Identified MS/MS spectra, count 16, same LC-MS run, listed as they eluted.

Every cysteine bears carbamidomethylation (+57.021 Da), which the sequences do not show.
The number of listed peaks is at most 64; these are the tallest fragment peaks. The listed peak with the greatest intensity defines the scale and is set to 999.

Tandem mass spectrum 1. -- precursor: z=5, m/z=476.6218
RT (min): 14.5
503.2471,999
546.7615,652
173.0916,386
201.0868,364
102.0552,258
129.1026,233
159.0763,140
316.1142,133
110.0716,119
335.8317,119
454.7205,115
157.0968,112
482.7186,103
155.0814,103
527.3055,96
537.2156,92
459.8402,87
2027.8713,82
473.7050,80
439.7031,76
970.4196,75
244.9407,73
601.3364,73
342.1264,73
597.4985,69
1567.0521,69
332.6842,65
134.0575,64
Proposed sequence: AEDAENEKETAVSPEDHSHRK
Confidence: probable
Observed mass: 2378.073 Da
Residues whose order the peaks leave open: A1-E2, A4-V12, E15-D16, H19-K21
Assigned peaks: 503.25 (y8++); 546.76 (y9++); 173.09 (a2); 201.09 (b2); 102.06 (immonium E); 129.10 (y1-H2O); 316.11 (b3); 110.07 (immonium H); 335.83 (y8+++); 454.72 (y7++); 527.31 (y4); 970.42 (b18++); 332.68 (y5++)

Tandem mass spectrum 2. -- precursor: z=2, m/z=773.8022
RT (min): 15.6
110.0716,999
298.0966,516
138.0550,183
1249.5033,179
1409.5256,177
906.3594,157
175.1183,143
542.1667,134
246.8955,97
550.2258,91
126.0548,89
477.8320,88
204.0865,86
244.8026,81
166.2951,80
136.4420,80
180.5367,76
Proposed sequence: HCEDVNECEAQR
Confidence: probable
Observed mass: 1545.590 Da
Residues whose order the peaks leave open: E3-D4, N6-Q11
Assigned peaks: 110.07 (immonium H); 298.10 (b2); 1249.50 (y10); 1409.53 (y11); 906.36 (y7); 175.12 (y1); 542.17 (b4)

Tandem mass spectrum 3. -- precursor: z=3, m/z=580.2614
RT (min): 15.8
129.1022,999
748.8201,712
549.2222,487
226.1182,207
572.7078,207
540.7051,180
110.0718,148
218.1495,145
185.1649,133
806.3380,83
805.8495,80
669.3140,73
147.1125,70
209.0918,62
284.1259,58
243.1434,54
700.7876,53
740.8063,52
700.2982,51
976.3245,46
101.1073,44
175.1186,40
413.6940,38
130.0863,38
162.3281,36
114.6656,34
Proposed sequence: KNPGEEEEYRCEAK
Confidence: probable
Observed mass: 1737.762 Da
Residues whose order the peaks leave open: G4-E8, Y9-E12
Assigned peaks: 129.10 (y1-H2O); 748.82 (y12++); 226.12 (b2-NH3); 218.15 (y2); 805.85 (y13++); 147.11 (y1); 284.13 (internal PGE); 243.14 (b2); 700.30 (y11++); 101.11 (a1); 413.69 (y6++); 130.09 (y1-NH3)

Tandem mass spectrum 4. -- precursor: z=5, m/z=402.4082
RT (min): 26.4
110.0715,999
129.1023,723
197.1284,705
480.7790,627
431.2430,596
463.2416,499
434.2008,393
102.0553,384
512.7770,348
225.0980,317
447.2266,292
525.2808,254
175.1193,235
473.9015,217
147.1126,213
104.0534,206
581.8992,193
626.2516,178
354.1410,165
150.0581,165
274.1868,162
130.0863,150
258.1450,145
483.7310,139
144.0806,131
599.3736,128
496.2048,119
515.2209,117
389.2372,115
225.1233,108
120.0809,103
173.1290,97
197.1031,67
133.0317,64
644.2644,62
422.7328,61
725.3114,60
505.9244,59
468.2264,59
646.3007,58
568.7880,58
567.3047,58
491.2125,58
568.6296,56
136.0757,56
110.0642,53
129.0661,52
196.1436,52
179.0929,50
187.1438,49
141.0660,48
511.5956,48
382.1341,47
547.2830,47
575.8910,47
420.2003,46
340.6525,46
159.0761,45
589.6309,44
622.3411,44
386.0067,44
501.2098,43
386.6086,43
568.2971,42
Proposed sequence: QLEDRENVVM(ox)RPNHVR
Confidence: probable
Observed mass: 2007.005 Da
Residues whose order the peaks leave open: Q1-L2, E3-V8, M10-R11, P12-H14
Assigned peaks: 110.07 (immonium H); 480.78 (y8-CH4SO++); 431.24 (y7-CH4SO++); 463.24 (y7++); 434.20 (b7-H2O++); 102.06 (immonium E); 512.78 (y8++); 175.12 (y1); 104.05 (immonium M); 274.19 (y2); 483.73 (b8-H2O++); 515.22 (internal DREN); 225.12 (b2-NH3); 589.63 (y14+++); 622.34 (y5)

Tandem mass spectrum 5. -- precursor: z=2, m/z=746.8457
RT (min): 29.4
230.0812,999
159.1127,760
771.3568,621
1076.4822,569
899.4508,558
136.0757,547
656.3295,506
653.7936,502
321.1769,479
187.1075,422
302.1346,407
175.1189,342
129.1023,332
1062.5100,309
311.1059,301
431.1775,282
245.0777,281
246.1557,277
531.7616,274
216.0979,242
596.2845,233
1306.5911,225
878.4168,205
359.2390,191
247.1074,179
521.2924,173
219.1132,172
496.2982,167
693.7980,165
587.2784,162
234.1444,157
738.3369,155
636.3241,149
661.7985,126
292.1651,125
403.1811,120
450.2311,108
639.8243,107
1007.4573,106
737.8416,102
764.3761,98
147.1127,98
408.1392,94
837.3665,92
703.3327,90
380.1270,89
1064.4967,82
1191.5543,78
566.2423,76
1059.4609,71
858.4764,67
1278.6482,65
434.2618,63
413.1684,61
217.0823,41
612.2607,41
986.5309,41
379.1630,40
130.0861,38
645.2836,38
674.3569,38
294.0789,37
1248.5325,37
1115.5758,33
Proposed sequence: SVDEYKDCHLAR
Confidence: confident
Observed mass: 1491.677 Da
Residues whose order the peaks leave open: none
Assigned peaks: 159.11 (a2); 771.36 (y6); 899.45 (y7); 136.08 (immonium Y); 656.33 (y5); 653.79 (y10++); 187.11 (b2); 302.13 (b3); 175.12 (y1); 1062.51 (y8); 431.18 (b4); 245.08 (internal DE); 246.16 (y2); 531.76 (y8++); 596.28 (y9++); 1306.59 (y10); 359.24 (y3); 496.30 (y4); 587.28 (y9-H2O++); 738.34 (precursor-NH3++); 292.17 (internal YK); 403.18 (a4); 450.23 (y7++); 737.84 (precursor-H2O++); 408.14 (internal DEY); 837.37 (b7); 703.33 (y11++); 1191.55 (y9); 413.17 (b4-H2O); 217.08 (internal DE-CO); 645.28 (y10-NH3++)

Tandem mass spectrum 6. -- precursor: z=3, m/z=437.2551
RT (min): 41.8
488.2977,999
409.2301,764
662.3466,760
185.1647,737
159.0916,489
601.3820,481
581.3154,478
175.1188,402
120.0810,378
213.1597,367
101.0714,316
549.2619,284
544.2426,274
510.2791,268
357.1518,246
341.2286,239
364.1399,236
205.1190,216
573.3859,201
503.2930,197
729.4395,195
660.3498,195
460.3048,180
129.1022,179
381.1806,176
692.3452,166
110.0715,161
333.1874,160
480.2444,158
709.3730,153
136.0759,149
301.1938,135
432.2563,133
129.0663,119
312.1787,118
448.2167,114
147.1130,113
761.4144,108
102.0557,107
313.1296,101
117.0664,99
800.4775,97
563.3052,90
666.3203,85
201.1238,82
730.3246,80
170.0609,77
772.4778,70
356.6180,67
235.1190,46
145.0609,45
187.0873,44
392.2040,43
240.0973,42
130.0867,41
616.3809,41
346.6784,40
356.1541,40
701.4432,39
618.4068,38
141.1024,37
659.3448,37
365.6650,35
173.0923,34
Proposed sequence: RALFLQATPHR
Confidence: confident
Observed mass: 1308.743 Da
Residues whose order the peaks leave open: R1-L3
Assigned peaks: 488.30 (b4); 409.23 (y3); 601.38 (b5); 581.32 (y5); 175.12 (y1); 120.08 (immonium F); 101.07 (immonium Q); 510.28 (y4); 341.23 (b3); 205.12 (y3++); 573.39 (a5); 729.44 (b6); 460.30 (a4); 692.35 (y6-NH3); 110.07 (immonium H); 709.37 (y6); 301.19 (b5++); 312.18 (y2); 800.48 (b7); 563.31 (y5-H2O); 772.48 (a7); 235.12 (internal PH); 392.20 (y3-NH3); 346.68 (y6-NH3++); 701.44 (a6); 173.09 (internal AT)

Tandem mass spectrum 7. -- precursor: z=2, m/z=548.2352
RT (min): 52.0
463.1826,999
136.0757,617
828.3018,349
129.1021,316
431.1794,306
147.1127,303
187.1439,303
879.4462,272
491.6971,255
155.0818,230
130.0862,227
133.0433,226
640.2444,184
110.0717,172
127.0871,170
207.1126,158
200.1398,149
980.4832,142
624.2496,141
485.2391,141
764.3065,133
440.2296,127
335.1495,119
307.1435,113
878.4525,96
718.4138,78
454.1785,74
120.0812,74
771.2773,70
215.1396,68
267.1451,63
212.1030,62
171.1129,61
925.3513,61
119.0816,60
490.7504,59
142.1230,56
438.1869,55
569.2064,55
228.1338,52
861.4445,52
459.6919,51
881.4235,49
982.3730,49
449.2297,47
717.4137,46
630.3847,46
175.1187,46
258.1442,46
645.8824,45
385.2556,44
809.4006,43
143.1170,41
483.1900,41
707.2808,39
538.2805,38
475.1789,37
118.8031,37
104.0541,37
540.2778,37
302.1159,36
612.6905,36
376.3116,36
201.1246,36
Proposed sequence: LGPGMADM(ox)CK
Confidence: probable
Observed mass: 1094.456 Da
Residues whose order the peaks leave open: none
Assigned peaks: 463.18 (y8++); 828.30 (y7); 129.10 (y1-H2O); 147.11 (y1); 491.70 (y9++); 130.09 (y1-NH3); 133.04 (immonium C(cam)); 640.24 (y5); 764.31 (y7-CH4SO); 307.14 (y2); 454.18 (y3); 771.28 (y6); 212.10 (internal GPG); 171.11 (b2); 925.35 (y8); 569.21 (y4); 459.69 (y9-CH4SO++); 982.37 (y9); 143.12 (a2); 707.28 (y6-CH4SO); 104.05 (immonium M)

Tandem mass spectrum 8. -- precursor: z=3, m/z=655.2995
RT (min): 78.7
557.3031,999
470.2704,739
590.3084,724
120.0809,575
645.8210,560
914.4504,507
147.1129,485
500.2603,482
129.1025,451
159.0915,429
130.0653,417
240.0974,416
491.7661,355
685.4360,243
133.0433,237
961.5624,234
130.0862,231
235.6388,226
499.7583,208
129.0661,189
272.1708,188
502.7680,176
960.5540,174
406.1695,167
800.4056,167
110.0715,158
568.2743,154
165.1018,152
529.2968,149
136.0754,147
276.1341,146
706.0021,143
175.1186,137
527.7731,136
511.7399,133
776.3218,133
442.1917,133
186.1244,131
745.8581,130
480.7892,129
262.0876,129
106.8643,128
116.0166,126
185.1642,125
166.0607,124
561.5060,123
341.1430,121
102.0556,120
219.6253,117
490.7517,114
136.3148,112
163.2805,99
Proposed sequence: EQTTVTCTENGWSPTPR
Confidence: probable
Observed mass: 1962.877 Da
Residues whose order the peaks leave open: E1-E9, G11-W12, P14-T15
Assigned peaks: 557.30 (y5); 470.27 (y4); 914.45 (y8); 159.09 (immonium W); 240.10 (b2-H2O); 133.04 (immonium C(cam)); 235.64 (y4++); 272.17 (y2); 800.41 (y7); 175.12 (y1); 442.19 (b4-H2O); 341.14 (b3-H2O); 102.06 (a1)

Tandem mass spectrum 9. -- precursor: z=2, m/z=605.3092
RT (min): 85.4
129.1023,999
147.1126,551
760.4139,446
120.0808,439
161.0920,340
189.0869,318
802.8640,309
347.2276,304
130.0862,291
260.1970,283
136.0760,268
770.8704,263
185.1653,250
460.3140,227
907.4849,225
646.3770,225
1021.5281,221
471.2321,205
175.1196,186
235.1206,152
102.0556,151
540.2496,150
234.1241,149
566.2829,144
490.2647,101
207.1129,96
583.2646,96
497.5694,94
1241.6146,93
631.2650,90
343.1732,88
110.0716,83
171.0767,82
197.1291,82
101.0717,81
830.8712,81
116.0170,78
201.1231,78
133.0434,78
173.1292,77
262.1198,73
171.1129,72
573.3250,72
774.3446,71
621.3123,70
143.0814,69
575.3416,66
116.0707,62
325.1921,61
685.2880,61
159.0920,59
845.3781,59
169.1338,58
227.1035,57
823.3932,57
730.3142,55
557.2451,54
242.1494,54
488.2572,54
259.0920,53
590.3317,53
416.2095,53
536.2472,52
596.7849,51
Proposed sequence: TSNFNADISLK
Confidence: confident
Observed mass: 1208.604 Da
Residues whose order the peaks leave open: T1-S2
Assigned peaks: 129.10 (y1-H2O); 147.11 (y1); 760.41 (y7); 120.08 (immonium F); 161.09 (a2); 189.09 (b2); 347.23 (y3); 130.09 (y1-NH3); 260.20 (y2); 460.31 (y4); 907.48 (y8); 646.38 (y6); 1021.53 (y9); 234.12 (internal NF-CO); 171.08 (b2-H2O); 201.12 (internal IS); 173.13 (internal IS-CO); 262.12 (internal NF); 575.34 (y5); 845.38 (b8-H2O); 596.78 (precursor-NH3++)

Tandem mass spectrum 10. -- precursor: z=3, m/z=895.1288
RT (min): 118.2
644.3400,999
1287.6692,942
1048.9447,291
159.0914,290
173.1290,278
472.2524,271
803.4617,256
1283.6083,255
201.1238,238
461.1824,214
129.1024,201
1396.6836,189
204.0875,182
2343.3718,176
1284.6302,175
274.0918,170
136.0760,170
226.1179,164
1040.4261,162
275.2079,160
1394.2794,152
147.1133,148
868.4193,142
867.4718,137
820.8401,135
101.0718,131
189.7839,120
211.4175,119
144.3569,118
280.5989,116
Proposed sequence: SITCIHGVWTQLPQCVATDQLKK
Confidence: probable
Observed mass: 2682.365 Da
Residues whose order the peaks leave open: S1-I2, T3-V8, W9-Q11, P13-V16, A17-L21
Assigned peaks: 644.34 (y11++); 1287.67 (y11); 159.09 (immonium W); 173.13 (a2); 803.46 (y7); 1283.61 (b11); 201.12 (b2); 129.10 (y1-H2O); 1396.68 (b12); 226.12 (internal PQ); 275.21 (y2); 147.11 (y1); 868.42 (b8); 101.07 (immonium Q)

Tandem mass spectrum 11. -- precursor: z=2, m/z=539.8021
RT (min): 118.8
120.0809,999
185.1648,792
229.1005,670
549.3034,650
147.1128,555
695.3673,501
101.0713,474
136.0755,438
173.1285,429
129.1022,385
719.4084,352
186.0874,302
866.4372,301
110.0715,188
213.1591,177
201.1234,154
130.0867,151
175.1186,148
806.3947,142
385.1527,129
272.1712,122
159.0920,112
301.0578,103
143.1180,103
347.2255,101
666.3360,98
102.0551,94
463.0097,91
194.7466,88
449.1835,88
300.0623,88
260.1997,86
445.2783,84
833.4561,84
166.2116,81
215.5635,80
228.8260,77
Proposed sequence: LVM(ox)GIPTFGK
Confidence: probable
Observed mass: 1077.590 Da
Residues whose order the peaks leave open: L1-V2, G4-I5, P6-G9
Assigned peaks: 120.08 (immonium F); 185.16 (a2); 549.30 (y5); 147.11 (y1); 129.10 (y1-H2O); 719.41 (y7); 866.44 (y8); 213.16 (b2); 130.09 (y1-NH3)

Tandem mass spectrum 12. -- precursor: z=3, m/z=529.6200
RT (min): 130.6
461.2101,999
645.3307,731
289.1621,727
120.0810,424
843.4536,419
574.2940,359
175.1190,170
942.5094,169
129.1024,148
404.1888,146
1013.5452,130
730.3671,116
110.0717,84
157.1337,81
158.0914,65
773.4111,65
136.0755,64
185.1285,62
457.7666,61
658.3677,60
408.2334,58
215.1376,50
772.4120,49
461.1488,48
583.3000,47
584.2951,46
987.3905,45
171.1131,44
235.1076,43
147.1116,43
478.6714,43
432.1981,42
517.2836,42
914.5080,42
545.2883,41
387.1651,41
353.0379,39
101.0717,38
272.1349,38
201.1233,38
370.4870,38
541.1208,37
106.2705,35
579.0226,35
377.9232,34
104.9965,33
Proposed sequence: IFFHLNAVALGDGGR
Confidence: confident
Observed mass: 1585.838 Da
Residues whose order the peaks leave open: I1-F3
Assigned peaks: 461.21 (y5); 645.33 (y7); 289.16 (y3); 120.08 (immonium F); 843.45 (b7); 574.29 (y6); 175.12 (y1); 942.51 (b8); 404.19 (y4); 1013.55 (b9); 110.07 (immonium H); 157.13 (internal AL-CO); 158.09 (y1-NH3); 185.13 (internal AL); 658.37 (b5); 408.23 (b3); 772.41 (b6); 171.11 (internal AV); 545.29 (b4); 387.17 (y4-NH3); 272.13 (y3-NH3)

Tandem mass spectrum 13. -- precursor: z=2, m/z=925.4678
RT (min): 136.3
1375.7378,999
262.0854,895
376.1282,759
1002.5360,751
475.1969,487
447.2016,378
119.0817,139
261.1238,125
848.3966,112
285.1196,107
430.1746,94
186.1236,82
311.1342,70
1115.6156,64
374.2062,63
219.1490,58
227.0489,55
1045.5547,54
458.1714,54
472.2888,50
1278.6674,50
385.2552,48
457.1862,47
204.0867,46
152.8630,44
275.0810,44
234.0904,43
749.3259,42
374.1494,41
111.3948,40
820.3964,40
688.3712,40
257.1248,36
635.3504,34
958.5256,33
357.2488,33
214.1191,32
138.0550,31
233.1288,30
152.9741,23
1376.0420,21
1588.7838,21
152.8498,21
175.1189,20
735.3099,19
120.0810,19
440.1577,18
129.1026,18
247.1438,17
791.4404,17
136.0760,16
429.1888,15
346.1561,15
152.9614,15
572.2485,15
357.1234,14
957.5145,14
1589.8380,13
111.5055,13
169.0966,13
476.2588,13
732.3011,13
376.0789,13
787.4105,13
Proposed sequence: TCNVPYIPNGVYSPLR
Confidence: confident
Observed mass: 1848.921 Da
Residues whose order the peaks leave open: T1-C2, P8-N9, G10-V11, P14-L15
Assigned peaks: 1375.74 (y12); 262.09 (b2); 376.13 (b3); 1002.54 (y9); 475.20 (b4); 447.20 (a4); 261.12 (internal PY); 848.40 (b7); 186.12 (internal NV-CO); 1115.62 (y10); 374.21 (internal PYI); 458.17 (b4-NH3); 472.29 (y4); 385.26 (y3); 457.19 (b4-H2O); 275.08 (internal CN); 234.09 (a2); 374.15 (internal CNV); 820.40 (a7); 688.37 (y12++); 635.35 (y5); 214.12 (internal NV); 233.13 (internal PY-CO); 175.12 (y1); 735.31 (b6); 791.44 (y7); 136.08 (immonium Y); 572.25 (b5)

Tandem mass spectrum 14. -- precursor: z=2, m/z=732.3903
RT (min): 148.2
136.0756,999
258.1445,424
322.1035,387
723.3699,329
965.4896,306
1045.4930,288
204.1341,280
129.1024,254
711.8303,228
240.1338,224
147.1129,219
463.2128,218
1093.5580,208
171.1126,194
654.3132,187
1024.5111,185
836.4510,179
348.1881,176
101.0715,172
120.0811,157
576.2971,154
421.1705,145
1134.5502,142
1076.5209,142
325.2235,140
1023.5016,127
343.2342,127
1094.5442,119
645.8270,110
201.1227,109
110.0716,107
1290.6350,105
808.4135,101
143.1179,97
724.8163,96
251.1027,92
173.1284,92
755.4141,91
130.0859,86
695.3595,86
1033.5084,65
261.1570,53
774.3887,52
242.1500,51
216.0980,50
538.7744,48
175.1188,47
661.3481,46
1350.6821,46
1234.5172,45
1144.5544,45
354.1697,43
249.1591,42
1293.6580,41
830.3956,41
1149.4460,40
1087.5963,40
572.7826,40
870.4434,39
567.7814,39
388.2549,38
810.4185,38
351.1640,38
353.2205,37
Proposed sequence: LGSLQELFLDSNK
Confidence: confident
Observed mass: 1462.766 Da
Residues whose order the peaks leave open: none
Assigned peaks: 258.14 (b3); 723.37 (y6); 965.49 (y8); 129.10 (y1-H2O); 240.13 (b3-H2O); 147.11 (y1); 463.21 (y4); 1093.56 (y9); 171.11 (b2); 836.45 (y7); 348.19 (y3); 101.07 (immonium Q); 120.08 (immonium F); 576.30 (y5); 1076.52 (y9-NH3); 143.12 (a2); 130.09 (y1-NH3); 261.16 (y2); 538.77 (y9-NH3++); 1350.68 (y12); 1293.66 (y11); 353.22 (b4-H2O)

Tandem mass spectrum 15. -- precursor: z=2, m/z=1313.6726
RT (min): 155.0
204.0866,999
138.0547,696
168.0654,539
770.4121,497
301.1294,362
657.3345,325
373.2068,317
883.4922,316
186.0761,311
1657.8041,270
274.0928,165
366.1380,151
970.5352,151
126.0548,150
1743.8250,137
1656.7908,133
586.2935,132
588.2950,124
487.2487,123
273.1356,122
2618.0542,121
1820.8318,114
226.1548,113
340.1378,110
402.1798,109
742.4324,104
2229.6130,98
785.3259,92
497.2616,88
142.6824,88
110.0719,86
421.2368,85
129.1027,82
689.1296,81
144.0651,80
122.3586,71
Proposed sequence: HYTIAALLSPYSYSTTAVVTNPKE
Confidence: probable
Observed mass: 2625.331 Da
Residues whose order the peaks leave open: H1-Y2, I4-A5, P10-V19, P22-E24
Assigned peaks: 770.41 (b7); 301.13 (b2); 657.33 (b6); 373.21 (y3); 883.49 (b8); 970.54 (b9); 1743.83 (y16); 1656.79 (y15); 586.29 (b5); 588.30 (y5); 487.25 (y4); 273.14 (a2); 402.18 (b3); 110.07 (immonium H)

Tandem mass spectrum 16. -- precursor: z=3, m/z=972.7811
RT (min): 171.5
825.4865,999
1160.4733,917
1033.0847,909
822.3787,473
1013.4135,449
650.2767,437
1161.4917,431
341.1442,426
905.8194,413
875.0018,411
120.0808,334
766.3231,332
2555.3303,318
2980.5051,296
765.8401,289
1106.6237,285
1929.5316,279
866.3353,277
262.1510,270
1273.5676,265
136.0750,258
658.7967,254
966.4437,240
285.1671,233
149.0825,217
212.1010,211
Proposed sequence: QRPPDFDTSSNAVDLLFFTDESGDSR
Confidence: probable
Observed mass: 2915.321 Da
Residues whose order the peaks leave open: Q1-R2, P3-A12, V13-D14, T19-D20, E21-D24, S25-R26
Assigned peaks: 1160.47 (y10); 822.38 (b15++); 1013.41 (y9); 650.28 (y6); 120.08 (immonium F); 765.84 (b14++); 866.34 (y8); 262.15 (y2); 1273.57 (y11); 658.80 (b12++); 285.17 (b2)

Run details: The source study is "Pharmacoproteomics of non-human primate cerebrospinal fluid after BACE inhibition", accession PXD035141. Origin (species): Macaca mulatta. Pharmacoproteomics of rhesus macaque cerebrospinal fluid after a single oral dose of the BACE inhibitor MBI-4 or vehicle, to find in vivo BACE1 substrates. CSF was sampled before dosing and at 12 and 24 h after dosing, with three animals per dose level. Sample details: material: cerebrospinal fluid. Cleaved with trypsin. The instrument was Q Exactive, and the fragmentation method was HCD.